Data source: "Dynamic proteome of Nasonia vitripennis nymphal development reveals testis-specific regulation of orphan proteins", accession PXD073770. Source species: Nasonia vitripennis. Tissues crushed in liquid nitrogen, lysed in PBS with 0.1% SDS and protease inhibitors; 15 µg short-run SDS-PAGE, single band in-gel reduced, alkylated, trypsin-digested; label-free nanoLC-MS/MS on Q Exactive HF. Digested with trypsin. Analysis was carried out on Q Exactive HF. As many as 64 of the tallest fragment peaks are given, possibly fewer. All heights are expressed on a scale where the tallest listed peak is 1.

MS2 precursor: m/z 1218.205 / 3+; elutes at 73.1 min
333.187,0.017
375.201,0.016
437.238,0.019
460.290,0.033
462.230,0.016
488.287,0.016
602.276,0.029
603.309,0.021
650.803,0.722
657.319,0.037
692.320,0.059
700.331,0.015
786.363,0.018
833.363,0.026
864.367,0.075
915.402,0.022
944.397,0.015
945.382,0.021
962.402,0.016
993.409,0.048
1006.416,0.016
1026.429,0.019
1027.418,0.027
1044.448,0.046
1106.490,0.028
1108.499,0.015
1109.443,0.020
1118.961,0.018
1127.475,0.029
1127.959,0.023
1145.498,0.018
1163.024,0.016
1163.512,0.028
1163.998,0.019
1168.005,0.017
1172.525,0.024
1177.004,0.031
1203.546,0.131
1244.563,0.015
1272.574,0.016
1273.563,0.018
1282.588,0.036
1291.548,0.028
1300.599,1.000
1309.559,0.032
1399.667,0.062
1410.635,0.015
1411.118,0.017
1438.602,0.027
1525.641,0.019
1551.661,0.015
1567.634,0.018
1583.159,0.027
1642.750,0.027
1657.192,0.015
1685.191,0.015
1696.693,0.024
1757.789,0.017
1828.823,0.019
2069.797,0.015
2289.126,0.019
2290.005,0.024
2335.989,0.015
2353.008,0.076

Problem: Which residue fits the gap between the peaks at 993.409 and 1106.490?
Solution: Gap of 113.081 observed, consistent with residue mass 113.084 for leucine or isoleucine (L/I).

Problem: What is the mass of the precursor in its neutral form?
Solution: Subtract 1.00728 from the m/z and multiply the result by 3: 3651.593 Da.

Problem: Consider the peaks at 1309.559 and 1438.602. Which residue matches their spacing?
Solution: The step is 129.043; glutamate (E) has residue mass 129.043 and matches it.

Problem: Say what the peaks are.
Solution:
1300.599 y12
650.803 y12(2+)
1203.546 y11
2353.008 b21
864.367 y8
1399.667 y13
692.320 y6
993.409 y9
1282.588 y12-H2O
460.290 a5
1309.559 b12
1177.004 b21(2+)
602.276 y11(2+)
1127.475 b20(2+)
1163.512 y21-H2O(2+)
1106.490 y10
1291.548 b12-H2O
1583.159 y28(2+)
1642.750 y15
1438.602 b13
833.363 b8
1696.693 b15
1172.525 y21(2+)
603.309 b6
1109.443 b10
437.238 internal PPLE
1828.823 y17
1163.998 y21-NH3(2+)
1525.641 y27(2+)
1118.961 b20-NH3(2+)
1567.634 b14
1168.005 b21-H2O(2+)
1757.789 y16
333.187 y3
462.230 y4
1272.574 y23(2+)
488.287 b5
375.201 internal GLGF
962.402 b9
1410.635 y25(2+)
1685.191 y30(2+)
944.397 b9-H2O
700.331 y13(2+)
2335.989 b21-NH3

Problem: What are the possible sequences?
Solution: LGLGFDDDEM[Oxidation]TVEEEKADNEVPPLEGDTEEASR (very high)